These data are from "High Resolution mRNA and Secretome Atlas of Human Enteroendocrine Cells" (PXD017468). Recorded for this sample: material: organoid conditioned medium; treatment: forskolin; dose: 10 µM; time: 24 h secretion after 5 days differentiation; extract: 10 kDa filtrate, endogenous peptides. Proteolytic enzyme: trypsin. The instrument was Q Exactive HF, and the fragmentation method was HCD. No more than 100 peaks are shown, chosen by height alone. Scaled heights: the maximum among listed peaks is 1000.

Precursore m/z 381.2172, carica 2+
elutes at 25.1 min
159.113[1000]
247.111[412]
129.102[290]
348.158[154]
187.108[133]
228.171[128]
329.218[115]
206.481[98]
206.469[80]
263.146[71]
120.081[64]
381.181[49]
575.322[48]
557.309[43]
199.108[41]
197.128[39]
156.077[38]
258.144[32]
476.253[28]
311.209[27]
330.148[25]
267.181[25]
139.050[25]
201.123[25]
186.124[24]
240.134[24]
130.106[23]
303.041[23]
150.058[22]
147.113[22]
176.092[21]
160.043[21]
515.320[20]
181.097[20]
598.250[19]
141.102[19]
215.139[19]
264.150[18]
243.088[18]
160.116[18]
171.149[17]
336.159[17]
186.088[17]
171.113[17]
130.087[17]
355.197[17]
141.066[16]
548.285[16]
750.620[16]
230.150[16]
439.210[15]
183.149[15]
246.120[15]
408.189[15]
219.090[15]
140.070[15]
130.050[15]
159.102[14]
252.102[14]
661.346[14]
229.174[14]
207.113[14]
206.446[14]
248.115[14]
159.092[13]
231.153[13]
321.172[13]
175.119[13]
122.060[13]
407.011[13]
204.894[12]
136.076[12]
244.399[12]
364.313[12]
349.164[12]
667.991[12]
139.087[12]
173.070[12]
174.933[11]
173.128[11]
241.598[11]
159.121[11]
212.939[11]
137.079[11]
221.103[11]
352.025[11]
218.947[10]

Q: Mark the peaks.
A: 150.06 is y1 +M; 247.11 is y2 +P; 348.16 is y3 +T; 476.25 is y4 +K; 575.32 is y5 +V; 187.11 is b2 +SV; 515.32 is b5 +VKT; 330.15 is y3-H2O; 557.31 is y5-H2O; 159.11 is a2; 171.11 is internal-TP-CO; 181.10 is internal-TP-H2O; 199.11 is internal-TP; 228.17 is internal-VK; 230.15 is internal-KT; 311.21 is internal-VKT-H2O; 329.22 is internal-VKT; 160.12 is a2 M+1; 229.17 is internal-VK M+1; 248.12 is y2 M+1; 349.16 is y3 M+1

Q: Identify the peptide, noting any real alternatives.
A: SVVKTPM, 98%

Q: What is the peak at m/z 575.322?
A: The ion observed at m/z 575.322 is y5. It represents the last 5 residues (VKTPM), charge 1+.

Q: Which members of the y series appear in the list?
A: y1, y2, y3, y4 and y5.

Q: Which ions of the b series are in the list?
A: b2 and b5.

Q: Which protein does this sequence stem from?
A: Laminin subunit beta-1 (LAMB1, P07942), residues 745 to 751.